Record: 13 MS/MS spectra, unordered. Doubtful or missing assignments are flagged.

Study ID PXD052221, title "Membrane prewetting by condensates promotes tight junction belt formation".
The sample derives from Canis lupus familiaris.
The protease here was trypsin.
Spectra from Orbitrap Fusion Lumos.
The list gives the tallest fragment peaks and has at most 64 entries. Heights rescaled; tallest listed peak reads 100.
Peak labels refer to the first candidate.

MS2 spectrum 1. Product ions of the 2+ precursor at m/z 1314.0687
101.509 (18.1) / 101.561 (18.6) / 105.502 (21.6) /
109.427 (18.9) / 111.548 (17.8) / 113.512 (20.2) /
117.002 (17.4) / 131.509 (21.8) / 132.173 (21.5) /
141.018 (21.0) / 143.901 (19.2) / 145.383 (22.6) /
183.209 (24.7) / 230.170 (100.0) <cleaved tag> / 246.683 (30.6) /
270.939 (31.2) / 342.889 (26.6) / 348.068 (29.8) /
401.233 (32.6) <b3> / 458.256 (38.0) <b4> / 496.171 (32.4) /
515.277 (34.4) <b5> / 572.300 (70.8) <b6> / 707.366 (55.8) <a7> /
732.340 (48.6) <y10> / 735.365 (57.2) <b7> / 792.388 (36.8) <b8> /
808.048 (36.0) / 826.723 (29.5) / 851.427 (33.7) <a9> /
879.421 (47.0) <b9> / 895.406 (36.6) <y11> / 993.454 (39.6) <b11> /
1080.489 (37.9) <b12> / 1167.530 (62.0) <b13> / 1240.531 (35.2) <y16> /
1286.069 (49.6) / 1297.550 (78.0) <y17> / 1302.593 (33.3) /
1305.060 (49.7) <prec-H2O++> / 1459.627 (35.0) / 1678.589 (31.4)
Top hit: [TMT6plex]-GGGGGGYGSGGSSYGSGGGSYGSGGGGGGGR[Methyl]
Posterior probability: 35%
Alternatives: something else (65%)

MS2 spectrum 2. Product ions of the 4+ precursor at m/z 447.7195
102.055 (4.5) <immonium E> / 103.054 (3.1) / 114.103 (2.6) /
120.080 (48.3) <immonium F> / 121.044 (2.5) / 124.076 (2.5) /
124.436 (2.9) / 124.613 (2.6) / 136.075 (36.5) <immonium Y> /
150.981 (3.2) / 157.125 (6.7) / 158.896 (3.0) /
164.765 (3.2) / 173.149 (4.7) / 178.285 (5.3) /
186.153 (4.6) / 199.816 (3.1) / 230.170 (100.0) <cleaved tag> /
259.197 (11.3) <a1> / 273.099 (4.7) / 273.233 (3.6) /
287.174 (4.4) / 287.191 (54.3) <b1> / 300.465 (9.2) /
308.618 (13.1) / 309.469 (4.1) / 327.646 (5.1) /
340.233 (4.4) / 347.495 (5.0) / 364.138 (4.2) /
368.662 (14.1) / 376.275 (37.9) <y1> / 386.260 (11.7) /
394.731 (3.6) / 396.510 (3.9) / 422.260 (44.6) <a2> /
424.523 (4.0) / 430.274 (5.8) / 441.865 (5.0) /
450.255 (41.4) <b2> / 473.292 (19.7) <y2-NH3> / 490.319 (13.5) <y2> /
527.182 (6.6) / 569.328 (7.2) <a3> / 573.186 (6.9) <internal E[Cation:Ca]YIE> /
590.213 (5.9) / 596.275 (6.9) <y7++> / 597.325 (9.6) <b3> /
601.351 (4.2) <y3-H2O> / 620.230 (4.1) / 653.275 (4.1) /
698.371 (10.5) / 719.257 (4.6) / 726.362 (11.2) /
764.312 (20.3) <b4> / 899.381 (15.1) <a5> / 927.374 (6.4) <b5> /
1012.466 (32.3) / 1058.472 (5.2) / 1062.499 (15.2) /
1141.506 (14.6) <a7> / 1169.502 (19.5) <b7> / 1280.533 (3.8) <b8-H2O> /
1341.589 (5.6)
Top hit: [TMT6plex]-GYFEYIEENK[TMT6plex] with a calcium ion in place of two protons (+37.947 Da) (unlocalised)
Posterior probability: 90%

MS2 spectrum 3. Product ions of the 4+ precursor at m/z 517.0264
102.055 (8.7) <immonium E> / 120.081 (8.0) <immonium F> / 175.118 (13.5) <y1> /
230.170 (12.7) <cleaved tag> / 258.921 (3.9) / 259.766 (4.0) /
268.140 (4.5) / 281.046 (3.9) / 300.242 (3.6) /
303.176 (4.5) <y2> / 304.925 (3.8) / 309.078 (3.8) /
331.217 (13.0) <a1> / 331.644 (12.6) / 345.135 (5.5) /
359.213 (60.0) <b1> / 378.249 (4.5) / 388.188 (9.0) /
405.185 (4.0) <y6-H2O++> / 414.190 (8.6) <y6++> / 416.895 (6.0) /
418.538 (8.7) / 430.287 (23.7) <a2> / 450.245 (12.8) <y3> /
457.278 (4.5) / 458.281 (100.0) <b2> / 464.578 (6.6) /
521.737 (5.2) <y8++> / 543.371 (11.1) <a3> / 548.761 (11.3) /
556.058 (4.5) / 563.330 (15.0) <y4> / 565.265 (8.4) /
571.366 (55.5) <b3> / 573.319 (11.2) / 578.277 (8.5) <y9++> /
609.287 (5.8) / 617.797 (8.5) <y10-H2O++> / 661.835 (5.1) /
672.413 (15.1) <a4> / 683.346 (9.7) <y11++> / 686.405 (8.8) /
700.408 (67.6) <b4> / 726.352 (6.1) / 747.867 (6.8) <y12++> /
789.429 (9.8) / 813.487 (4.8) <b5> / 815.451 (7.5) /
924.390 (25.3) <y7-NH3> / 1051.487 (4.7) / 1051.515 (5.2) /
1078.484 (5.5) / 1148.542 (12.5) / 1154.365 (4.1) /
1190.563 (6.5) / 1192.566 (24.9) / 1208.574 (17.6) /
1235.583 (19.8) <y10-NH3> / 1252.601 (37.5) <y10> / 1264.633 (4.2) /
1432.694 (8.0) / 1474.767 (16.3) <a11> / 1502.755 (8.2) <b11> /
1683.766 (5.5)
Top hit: [TMT6plex]-EVIELPLTNPELFQR with a calcium ion in place of two protons (+37.947 Da) (unlocalised)
Posterior probability: 90%

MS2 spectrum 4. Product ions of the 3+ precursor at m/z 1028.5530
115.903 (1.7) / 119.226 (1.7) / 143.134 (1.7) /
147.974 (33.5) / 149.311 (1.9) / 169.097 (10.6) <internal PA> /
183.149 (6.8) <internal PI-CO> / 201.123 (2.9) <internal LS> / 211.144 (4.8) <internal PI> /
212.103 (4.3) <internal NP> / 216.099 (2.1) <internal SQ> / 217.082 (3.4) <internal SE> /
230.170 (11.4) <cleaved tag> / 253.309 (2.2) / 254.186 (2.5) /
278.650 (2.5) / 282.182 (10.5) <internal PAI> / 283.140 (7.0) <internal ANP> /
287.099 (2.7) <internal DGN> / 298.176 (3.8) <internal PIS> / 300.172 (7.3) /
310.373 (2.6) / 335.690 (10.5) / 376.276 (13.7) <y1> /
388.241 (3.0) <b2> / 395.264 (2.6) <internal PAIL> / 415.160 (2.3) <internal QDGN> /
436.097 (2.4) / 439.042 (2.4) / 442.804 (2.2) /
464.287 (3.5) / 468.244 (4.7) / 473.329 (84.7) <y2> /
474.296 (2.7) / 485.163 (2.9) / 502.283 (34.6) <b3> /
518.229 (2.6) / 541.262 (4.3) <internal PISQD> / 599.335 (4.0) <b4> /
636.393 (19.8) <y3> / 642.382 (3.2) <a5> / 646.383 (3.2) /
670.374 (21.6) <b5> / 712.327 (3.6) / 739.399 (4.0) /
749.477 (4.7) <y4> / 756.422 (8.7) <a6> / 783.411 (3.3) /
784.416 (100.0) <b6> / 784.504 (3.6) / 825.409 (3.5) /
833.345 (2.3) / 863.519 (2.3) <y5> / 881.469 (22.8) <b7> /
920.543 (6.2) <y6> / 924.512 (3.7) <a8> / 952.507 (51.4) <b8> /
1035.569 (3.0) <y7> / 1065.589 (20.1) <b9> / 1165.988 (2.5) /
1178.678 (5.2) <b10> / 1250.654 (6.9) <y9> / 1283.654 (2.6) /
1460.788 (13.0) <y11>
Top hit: [TMT6plex]-SANPANPAILSEASAPISQDGNLYPK[TMT6plex]
Posterior probability: 99%

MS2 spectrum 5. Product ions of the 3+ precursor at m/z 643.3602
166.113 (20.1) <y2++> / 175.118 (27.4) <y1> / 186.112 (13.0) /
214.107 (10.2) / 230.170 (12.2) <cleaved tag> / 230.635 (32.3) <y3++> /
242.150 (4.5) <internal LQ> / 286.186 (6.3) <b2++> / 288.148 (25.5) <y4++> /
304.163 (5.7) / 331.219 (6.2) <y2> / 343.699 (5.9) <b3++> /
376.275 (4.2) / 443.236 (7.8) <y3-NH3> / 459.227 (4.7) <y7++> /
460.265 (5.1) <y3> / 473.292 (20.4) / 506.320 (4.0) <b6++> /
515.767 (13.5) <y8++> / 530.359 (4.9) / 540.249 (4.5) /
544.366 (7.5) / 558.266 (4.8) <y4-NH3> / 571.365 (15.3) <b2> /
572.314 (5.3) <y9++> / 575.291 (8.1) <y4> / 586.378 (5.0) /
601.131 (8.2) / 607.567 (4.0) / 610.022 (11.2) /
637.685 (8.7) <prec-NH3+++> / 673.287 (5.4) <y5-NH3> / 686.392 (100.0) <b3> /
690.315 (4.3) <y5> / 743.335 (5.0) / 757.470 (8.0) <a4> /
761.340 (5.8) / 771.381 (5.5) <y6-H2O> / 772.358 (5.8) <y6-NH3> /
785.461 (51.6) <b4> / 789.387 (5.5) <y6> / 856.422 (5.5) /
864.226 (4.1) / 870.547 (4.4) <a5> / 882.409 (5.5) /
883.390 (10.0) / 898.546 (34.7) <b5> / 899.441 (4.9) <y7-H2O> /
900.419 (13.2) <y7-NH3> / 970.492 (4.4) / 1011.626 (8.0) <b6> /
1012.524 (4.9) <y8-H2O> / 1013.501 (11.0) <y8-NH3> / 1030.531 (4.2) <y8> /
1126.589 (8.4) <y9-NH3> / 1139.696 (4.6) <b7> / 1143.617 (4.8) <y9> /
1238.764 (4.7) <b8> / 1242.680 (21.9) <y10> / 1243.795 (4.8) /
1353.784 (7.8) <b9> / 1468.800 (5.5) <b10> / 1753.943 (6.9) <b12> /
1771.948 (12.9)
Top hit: [TMT6plex]-LK[Succinyl]DVLLQVDDERR
Posterior probability: 90%

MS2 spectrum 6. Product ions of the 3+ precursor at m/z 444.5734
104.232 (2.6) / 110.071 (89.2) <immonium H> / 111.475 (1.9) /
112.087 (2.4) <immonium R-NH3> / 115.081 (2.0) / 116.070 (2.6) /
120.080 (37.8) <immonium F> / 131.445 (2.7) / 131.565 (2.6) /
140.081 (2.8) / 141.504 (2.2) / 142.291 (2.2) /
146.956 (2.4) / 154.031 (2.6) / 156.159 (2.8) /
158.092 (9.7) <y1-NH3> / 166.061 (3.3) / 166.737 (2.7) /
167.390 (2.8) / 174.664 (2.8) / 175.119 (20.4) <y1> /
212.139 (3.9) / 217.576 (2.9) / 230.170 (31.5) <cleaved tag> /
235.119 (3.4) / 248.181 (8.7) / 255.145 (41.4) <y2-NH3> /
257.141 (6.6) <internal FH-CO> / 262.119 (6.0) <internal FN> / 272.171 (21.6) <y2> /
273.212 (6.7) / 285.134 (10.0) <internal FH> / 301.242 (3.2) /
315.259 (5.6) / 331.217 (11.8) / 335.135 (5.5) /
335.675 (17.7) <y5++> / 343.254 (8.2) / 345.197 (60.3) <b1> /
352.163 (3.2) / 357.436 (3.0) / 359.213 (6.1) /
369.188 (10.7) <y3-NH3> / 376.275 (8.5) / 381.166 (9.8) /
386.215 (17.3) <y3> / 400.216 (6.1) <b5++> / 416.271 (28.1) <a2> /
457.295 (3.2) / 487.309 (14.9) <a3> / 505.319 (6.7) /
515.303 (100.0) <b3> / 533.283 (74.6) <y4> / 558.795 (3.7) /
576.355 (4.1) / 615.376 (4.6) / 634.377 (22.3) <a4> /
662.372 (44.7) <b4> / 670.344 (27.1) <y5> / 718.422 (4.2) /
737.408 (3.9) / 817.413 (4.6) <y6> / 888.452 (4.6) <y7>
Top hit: [TMT6plex]-DVAFHFNPR
Posterior probability: 99%

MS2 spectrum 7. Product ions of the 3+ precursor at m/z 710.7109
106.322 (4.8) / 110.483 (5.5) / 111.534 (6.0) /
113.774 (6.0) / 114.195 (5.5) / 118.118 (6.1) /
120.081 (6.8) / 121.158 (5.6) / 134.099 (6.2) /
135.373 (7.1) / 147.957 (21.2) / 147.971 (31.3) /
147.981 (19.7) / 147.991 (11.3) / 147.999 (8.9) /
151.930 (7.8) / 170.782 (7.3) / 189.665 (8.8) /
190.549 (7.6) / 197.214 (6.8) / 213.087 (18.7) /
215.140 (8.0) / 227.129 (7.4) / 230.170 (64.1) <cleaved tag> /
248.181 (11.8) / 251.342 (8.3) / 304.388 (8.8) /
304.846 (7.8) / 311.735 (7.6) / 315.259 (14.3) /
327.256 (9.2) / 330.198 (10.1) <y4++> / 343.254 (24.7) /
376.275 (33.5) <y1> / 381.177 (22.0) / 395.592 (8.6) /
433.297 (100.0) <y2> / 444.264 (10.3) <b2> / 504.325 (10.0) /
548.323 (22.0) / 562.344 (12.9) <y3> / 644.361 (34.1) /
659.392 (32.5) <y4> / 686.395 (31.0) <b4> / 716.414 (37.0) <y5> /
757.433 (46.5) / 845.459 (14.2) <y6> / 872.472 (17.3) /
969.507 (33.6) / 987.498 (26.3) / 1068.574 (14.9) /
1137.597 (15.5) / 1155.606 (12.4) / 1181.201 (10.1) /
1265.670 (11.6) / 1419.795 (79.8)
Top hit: [TMT6plex]-VDIESPDVSLEGPEGK[TMT6plex] via the M+1 peak
Posterior probability: 90%

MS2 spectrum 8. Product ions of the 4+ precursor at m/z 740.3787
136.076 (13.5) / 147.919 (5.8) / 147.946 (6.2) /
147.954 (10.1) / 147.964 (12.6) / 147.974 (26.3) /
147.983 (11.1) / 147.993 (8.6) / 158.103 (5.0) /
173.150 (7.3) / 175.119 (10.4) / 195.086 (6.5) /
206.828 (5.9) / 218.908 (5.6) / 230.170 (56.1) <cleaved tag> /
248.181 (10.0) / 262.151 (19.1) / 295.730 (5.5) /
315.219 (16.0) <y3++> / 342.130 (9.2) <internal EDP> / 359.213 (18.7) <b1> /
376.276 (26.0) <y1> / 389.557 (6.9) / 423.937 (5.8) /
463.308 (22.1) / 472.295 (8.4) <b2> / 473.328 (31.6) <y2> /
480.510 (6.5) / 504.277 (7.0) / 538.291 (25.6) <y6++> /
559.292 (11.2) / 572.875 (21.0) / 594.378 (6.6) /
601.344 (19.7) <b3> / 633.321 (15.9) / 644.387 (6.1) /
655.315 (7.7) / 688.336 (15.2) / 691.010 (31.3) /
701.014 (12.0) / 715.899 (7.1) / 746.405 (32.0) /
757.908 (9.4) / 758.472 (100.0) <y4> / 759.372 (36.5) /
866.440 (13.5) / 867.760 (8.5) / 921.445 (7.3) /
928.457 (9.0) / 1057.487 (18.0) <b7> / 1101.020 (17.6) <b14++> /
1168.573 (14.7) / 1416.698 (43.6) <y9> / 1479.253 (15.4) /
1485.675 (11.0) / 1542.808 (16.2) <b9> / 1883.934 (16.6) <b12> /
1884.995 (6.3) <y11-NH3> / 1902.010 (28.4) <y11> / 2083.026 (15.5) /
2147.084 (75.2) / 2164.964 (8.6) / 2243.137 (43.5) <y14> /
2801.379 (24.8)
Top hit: [TMT6plex]-EIEDPEDQK[TMT6plex]PEDW[Oxidation]DERPK[TMT6plex]
Posterior probability: 75%
Alternatives: something else (25%)

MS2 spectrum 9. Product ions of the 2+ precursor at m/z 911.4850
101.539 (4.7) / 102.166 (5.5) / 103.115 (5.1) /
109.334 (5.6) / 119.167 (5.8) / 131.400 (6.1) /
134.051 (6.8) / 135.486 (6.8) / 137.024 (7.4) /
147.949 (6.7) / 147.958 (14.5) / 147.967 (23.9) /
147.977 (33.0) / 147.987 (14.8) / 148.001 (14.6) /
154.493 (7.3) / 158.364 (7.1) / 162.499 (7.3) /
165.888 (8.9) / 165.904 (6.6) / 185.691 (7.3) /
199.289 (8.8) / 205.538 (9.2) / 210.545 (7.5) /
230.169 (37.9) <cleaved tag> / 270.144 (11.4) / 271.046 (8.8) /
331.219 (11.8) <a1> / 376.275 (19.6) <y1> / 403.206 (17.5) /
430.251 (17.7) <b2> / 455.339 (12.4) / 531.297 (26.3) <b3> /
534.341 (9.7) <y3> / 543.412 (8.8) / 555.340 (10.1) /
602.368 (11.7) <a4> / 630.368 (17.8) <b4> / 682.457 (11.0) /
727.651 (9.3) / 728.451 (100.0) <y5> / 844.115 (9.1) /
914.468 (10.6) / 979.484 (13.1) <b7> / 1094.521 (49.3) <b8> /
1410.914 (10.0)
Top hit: [TMT6plex]-EATVSFDDPPSAK[TMT6plex]
Posterior probability: 99%

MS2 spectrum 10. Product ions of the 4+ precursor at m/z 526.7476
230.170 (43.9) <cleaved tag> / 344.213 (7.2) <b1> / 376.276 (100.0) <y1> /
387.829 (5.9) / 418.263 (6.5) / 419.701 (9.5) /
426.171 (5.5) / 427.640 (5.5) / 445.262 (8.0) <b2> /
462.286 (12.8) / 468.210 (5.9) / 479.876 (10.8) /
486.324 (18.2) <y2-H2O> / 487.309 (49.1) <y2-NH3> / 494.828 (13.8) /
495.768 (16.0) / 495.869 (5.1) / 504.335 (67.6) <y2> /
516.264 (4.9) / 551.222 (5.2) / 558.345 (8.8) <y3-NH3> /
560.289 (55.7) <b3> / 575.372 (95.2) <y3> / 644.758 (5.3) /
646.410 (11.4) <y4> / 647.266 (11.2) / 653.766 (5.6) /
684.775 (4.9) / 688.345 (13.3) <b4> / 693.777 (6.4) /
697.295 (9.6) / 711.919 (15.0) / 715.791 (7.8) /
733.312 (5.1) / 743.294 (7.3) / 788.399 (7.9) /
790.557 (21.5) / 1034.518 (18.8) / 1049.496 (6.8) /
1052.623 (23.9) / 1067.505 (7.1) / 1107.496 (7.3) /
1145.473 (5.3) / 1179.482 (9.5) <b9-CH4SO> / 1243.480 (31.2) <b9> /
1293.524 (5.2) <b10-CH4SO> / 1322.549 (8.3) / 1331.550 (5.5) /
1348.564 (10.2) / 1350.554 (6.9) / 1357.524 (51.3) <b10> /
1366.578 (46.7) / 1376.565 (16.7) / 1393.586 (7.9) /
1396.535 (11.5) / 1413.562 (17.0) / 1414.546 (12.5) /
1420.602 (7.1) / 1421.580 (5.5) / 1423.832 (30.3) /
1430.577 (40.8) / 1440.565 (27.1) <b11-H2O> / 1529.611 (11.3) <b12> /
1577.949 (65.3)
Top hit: [TMT6plex]-NTDQASM[Oxidation]PDNTAAQK[TMT6plex] with a calcium ion in place of two protons (+37.947 Da) (unlocalised)
Posterior probability: 75%
Alternatives: [TMT6plex]-NTDQASMP[Oxidation]DNTAAQK[TMT6plex] and a calcium ion in place of two protons (+37.947 Da), position not fixed by the fragments (15%)
The site of the modification is ambiguous.

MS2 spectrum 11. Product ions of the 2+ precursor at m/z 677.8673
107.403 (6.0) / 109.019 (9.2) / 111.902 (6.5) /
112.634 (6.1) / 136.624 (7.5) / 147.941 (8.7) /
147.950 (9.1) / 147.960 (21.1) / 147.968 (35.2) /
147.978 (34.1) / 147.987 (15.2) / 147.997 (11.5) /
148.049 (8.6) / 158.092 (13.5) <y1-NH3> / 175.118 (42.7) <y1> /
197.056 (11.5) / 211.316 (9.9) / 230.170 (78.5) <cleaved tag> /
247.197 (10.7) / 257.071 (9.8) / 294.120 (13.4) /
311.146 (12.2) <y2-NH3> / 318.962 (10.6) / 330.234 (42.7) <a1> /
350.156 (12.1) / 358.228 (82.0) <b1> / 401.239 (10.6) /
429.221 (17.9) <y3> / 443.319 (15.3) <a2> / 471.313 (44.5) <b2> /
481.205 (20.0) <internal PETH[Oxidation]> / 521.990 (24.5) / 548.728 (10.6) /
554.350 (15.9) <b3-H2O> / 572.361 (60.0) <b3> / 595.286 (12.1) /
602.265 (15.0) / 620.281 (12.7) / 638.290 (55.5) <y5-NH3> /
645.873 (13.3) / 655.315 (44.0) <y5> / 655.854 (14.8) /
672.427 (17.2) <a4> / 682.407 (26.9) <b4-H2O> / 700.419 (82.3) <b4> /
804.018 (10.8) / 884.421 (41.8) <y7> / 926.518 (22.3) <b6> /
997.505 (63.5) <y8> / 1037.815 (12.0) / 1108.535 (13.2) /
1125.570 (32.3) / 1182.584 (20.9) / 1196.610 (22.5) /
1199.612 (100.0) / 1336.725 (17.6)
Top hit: [TMT6plex]-QLTQPETH[Oxidation]R
Posterior probability: 75%
Alternatives: something else (25%)

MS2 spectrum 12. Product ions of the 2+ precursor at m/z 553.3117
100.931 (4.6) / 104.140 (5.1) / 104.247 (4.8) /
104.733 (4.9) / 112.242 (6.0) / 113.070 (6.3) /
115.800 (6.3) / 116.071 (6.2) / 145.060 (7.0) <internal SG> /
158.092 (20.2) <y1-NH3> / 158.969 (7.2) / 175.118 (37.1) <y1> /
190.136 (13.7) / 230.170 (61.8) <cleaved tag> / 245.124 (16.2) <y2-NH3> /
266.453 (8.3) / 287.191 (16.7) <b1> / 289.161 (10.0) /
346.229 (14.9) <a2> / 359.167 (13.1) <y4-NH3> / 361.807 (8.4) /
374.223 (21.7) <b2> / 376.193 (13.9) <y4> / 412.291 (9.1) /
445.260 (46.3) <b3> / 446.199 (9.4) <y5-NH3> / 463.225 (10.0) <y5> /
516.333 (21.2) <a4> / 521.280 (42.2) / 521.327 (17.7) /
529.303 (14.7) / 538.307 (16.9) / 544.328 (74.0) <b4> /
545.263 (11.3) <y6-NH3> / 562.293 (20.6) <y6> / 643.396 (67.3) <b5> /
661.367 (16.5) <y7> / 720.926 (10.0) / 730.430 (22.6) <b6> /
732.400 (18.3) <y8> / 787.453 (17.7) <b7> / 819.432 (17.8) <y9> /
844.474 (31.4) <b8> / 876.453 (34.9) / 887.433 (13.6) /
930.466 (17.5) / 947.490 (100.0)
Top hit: [TMT6plex]-GSAVVSGGSR
Posterior probability: 99%

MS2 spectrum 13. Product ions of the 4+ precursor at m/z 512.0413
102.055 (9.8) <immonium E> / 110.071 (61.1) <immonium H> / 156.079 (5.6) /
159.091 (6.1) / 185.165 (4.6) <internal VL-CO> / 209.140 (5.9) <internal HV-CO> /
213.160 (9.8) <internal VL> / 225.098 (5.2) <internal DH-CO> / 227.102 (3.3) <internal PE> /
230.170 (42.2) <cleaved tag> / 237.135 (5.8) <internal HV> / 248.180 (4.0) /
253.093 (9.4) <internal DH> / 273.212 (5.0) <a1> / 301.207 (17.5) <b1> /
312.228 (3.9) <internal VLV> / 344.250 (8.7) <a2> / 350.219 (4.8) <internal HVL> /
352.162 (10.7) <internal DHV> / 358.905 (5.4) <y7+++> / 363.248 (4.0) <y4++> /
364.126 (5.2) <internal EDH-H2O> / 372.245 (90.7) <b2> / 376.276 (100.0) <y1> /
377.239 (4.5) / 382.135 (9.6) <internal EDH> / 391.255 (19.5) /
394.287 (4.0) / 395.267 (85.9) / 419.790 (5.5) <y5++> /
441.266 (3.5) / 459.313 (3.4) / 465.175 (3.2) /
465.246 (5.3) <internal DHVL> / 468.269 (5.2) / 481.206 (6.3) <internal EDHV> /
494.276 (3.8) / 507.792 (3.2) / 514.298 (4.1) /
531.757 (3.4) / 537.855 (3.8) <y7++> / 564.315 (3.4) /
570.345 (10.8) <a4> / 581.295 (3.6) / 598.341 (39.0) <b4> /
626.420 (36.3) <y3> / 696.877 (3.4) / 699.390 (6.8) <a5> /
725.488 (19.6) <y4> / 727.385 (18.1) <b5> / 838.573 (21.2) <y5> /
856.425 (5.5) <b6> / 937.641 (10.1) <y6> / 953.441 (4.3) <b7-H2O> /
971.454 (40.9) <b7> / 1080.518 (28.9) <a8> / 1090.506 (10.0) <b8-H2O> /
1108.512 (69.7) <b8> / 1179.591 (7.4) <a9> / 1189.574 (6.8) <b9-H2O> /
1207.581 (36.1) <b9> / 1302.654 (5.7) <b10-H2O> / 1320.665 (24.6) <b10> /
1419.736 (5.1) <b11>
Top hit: [TMT6plex]-AAPEEEDHVLVLHK[TMT6plex]
Posterior probability: 99%